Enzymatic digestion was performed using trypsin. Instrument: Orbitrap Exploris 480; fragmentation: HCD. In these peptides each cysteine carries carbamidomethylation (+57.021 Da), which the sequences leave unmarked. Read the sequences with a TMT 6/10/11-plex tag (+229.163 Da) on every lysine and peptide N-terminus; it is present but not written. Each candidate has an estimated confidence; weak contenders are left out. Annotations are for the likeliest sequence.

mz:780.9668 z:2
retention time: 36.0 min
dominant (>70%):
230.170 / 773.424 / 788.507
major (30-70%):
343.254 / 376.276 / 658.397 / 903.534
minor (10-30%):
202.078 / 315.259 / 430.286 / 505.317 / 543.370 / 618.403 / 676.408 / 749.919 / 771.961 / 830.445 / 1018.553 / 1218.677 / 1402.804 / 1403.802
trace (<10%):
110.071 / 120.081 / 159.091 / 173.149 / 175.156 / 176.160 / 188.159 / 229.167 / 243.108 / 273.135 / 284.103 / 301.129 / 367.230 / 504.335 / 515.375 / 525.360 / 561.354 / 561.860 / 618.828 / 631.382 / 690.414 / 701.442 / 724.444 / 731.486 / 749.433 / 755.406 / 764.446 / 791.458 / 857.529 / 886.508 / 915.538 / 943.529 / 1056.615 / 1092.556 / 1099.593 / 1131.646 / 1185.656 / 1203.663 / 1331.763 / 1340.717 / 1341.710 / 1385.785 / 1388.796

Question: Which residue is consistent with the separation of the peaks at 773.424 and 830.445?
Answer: A difference of 57.021 is observed; it matches glycine (G), residue mass 57.021.

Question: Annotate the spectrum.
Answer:
230.170 → intact tag
315.259 → a(1)
343.254 → b(1)
376.276 → y(1)
430.286 → b(2)
505.317 → y(2)
515.375 → a(3)
525.360 → b(3)-H2O
543.370 → b(3)
618.403 → y(3)
658.397 → b(4)
731.486 → y(4)
755.406 → b(5)-H2O
771.961 → precursor-H2O(2+)
773.424 → b(5)
788.507 → y(5)
830.445 → b(6)
886.508 → y(6)-NH3
903.534 → y(6)
915.538 → a(7)
943.529 → b(7)
1018.553 → y(7)
1056.615 → b(8)
1131.646 → y(8)
1185.656 → b(9)
1218.677 → y(9)

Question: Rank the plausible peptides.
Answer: ISIDN[+0.9840]GILEK
Confidence: very high
Also possible: none found

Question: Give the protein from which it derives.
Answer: mannose-1-phosphate guanylyltransferase (AOB46_14525, A0A0N0ZV64, Chryseobacterium indologenes), residues 237 to 246 (shared; other genes: 4).

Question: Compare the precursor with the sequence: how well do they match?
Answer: Calculated m/z: 780.9661; error: +0.9 ppm.

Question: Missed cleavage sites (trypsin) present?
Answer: Missed sites: 0.

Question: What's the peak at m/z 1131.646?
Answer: The signal at m/z 1131.646 corresponds to y(8), namely the last 8 residues (IDNGILEK), charge 1+.